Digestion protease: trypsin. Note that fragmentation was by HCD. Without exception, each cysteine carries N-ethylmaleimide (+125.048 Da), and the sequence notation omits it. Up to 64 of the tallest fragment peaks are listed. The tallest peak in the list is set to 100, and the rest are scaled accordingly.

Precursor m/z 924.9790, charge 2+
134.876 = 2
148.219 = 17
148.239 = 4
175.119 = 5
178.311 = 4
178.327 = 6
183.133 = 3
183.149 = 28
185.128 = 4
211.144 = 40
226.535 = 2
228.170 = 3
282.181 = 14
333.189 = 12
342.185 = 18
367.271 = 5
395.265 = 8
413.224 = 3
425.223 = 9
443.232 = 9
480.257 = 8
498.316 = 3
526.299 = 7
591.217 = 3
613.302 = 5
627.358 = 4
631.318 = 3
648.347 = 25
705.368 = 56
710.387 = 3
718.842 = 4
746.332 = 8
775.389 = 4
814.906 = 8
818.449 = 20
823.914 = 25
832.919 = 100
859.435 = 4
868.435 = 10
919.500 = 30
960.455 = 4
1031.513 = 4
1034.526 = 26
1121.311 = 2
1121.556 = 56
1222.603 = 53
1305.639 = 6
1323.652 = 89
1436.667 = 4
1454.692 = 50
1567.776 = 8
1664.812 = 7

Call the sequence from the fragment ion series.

Precursor (2+) at m/z 924.9790: neutral mass 1847.943 Da.

y ions, from the C-terminus, starting at water plus a proton (19.018):
y1 175.119: +156.101 = R
y3 333.189: +158.070 = tentatively A + S, or G + T, order unknown
y4 480.257: +147.068 = F
y6 648.347: +168.090 = tentatively A + P, order unknown
y7 705.368: +57.021 = G
y8 818.449: +113.081 = L/I
y9 919.500: +101.051 = T
y10 1034.526: +115.026 = D
y11 1121.556: +87.030 = S
y12 1222.603: +101.047 = T
y13 1323.652: +101.049 = T
y14 1454.692: +131.040 = M
y15 1567.776: +113.084 = L/I
Remainder from the last y ion to MH+: 281.17 = a gap, left open

b series | from N-terminus | start H+ (1.007):
b2 185.128: +184.121 = tentatively A + L/I, order unknown
b3 282.181: +97.053 = P
b4 395.265: +113.084 = L/I
b6 627.358: +232.093 = tentatively M + T, order unknown
b(n) 1031.513: +404.155 = a gap, left open

Reading, N- to C-terminus: <gap 184.121>PLMTTSDTLG<gap 168.090>F<gap 158.070>R (unresolved stretches are given as masses). L stands for leucine or isoleucine, which have the same mass.

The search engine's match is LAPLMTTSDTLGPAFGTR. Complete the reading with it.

184.121 = LA (calculated 184.121)
168.090 = PA (calculated 168.090)
158.070 = GT (calculated 158.069)
Peptide mass: 1847.945 Da (calculated).

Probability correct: 0.99
Labelled peaks: {"832.919": "y16++", "1323.652": "y13", "705.368": "y7", "1121.556": "y11", "1222.603": "y12", "1454.692": "y14", "211.144": "internal PL", "919.500": "y9", "183.149": "internal PL-CO", "1034.526": "y10", "648.347": "y6", "823.914": "y16-H2O++", "818.449": "y8", "342.185": "internal PLM", "282.181": "b3", "333.189": "y3", "868.435": "y17++", "443.232": "internal PLMT", "480.257": "y4", "395.265": "b4", "1567.776": "y15", "1305.639": "y13-H2O", "367.271": "a4", "175.119": "y1", "859.435": "y17-H2O++", "627.358": "b6", "1031.513": "b10", "718.842": "y14-H2O++", "775.389": "y15-H2O++", "185.128": "b2", "710.387": "b7-H2O", "413.224": "internal APLM", "631.318": "y6-NH3"}